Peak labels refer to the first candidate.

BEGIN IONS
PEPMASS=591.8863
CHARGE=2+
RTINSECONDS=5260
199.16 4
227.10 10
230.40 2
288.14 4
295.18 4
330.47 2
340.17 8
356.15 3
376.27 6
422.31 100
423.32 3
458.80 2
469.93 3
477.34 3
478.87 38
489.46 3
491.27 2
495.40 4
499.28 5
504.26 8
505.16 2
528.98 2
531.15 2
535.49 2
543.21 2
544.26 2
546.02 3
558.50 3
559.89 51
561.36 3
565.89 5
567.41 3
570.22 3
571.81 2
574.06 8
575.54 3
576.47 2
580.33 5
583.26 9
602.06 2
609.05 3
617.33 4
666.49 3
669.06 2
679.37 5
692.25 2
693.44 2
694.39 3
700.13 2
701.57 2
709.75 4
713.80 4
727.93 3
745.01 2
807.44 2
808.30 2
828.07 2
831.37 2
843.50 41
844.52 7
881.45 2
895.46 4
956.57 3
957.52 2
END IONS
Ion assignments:
m/z 376.27: y1
m/z 504.26: y2
m/z 617.33: y3
m/z 843.50: y5
m/z 422.31: y5(2+)
m/z 956.57: y6
m/z 478.87: y6(2+)
m/z 227.10: b2
m/z 340.17: b3
m/z 679.37: b6
m/z 807.44: b7
m/z 199.16: a2
m/z 505.16: y2 isotope
m/z 844.52: y5 isotope
m/z 957.52: y6 isotope
Assignment: IIIPEIQK(+229.16) (prob. 98%)
Modified residues: a TMT 6/10/11-plex tag on K8 | Elemental formula: C53[13C]4H100N11[15N]O14 | Monoisotopic mass: 1181.7587 Da | Explained intensity: 56% | Protein match: Exportin-2 (CSE1L, P55060) | Species: Homo sapiens | Order not fixed by the main ion series: P4-E5

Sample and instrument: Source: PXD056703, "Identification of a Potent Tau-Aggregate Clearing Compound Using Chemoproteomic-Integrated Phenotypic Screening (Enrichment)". Source species: Homo sapiens. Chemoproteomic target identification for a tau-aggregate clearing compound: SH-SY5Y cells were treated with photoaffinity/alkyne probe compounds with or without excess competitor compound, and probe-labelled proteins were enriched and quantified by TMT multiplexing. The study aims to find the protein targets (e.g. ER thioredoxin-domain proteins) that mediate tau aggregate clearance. Experimental condition: strain: SH-SY5Y; material: cell lysate; extract: streptavidin enrichment of probe-labelled proteins. Protein cleavage by trypsin. Acquisition details: instrument Orbitrap Fusion Lumos, fragmentation CID. Expect fragment mass errors of up to 0.5 m/z.